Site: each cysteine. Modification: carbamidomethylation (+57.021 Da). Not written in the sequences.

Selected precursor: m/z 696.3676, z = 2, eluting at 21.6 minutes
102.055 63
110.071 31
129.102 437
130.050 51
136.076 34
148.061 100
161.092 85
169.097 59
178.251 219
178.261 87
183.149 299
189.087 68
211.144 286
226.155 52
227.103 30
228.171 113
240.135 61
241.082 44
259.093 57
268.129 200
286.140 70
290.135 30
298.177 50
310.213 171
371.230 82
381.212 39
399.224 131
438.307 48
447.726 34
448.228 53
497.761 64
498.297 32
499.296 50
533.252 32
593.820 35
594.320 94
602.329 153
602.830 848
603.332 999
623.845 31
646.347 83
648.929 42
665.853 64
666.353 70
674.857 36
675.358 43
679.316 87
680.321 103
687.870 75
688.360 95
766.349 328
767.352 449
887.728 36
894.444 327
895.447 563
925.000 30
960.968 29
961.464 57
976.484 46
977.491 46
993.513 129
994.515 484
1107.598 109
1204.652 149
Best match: TSPIVKSFNRNE (confident, 99%)
Modifications: none
Elemental formula: C60H98N18O20
Calculated mass: 1390.7205 Da
Explained intensity: 27%
Peptide ends: one end was not made by the enzyme
Residues whose order the peaks leave open: T1-S2, F8-N11
Annotated peaks: 102.055 is immonium E, 130.050 is y(1)-H2O, 148.061 is y(1), 161.092 is a(2), 189.087 is b(2), 268.129 is b(3)-H2O, 286.140 is b(3), 298.177 is internal SPI, 310.213 is internal PIV, 371.230 is a(4), 381.212 is b(4)-H2O, 399.224 is b(4), 438.307 is internal PIVK, 447.726 is y(7)²⁺, 498.297 is b(5), 593.820 is y(10)-NH3²⁺, 602.329 is y(10)²⁺, 679.316 is y(5), 766.349 is y(6), 894.444 is y(7), 976.484 is y(8)-NH3, 977.491 is y(8)-NH3+i, 993.513 is y(8)

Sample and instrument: Sampled organism(s): Homo sapiens. Recorded for this sample: material: cell lysate affinity pull-down; extract: anti-HA pull-down. The protease here was Glu-C. MS2 spectra: HCD, acquired on Orbitrap Fusion Lumos.